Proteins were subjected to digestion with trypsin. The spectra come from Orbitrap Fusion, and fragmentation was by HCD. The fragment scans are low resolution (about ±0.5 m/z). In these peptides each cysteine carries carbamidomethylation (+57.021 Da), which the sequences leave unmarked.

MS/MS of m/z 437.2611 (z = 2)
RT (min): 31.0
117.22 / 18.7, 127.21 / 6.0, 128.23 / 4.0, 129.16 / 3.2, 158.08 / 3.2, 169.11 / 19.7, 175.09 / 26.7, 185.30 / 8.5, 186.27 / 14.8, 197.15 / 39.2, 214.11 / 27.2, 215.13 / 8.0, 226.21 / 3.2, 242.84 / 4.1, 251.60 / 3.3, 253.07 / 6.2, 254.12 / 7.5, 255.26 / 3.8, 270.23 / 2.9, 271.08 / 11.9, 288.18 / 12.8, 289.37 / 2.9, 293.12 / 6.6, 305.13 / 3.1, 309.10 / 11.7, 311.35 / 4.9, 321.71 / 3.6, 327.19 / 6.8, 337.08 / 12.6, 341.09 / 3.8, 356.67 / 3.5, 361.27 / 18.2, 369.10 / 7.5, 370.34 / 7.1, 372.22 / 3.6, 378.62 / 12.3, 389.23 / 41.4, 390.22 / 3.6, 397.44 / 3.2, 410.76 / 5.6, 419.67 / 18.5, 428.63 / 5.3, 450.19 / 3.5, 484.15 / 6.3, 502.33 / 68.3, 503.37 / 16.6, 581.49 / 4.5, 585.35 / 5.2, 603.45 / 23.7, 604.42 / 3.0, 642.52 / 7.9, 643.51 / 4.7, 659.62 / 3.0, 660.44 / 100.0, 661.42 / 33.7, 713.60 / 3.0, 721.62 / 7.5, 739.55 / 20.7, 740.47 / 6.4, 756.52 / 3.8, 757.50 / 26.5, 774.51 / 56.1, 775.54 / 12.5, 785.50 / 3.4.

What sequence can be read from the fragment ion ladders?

For precursor m/z 437.2611 and charge 2+: neutral mass 872.508 Da.

y series from the C-terminal end, starting value H2O + H+ (19.018):
y1 175.09: +156.07 = R
y2 288.18: +113.09 = L/I
y3 389.23: +101.05 = T
y4 502.33: +113.10 = L/I
y5 603.45: +101.12 = T
y6 660.44: +56.99 = G
y7 774.51: +114.07 = N
Between the last y ion and the whole peptide (MH+): 99.00 = V

The b ladder begins at 1.007 (a proton) and is read from the N-terminus:
b2 214.11: +213.10 = a gap that fits G + R, or N + V (order open)
b3 271.08: +56.97 = G

Result: VNGTLTLR, 872.508 Da (calculated). Caveat: nothing in these steps tells L from I.

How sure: 99%
What each peak is: 158.08: y1-NH3+ | 175.09: y1+ | 197.15: b2-NH3+ | 214.11: b2+ | 253.07: b3-H2O+ | 254.12: b3-NH3+ | 270.23: y2-H2O+ | 271.08: b3+ | 288.18: y2+ | 389.23: y3+ | 390.22: y3+ iso1 | 502.33: y4+ | 503.37: y4+ iso1 | 585.35: y5-H2O+ | 603.45: y5+ | 604.42: y5+ iso1 | 660.44: y6+ | 661.42: y6+ iso1 | 756.52: y7-H2O+ | 757.50: y7-NH3+ | 774.51: y7+ | 775.54: y7+ iso1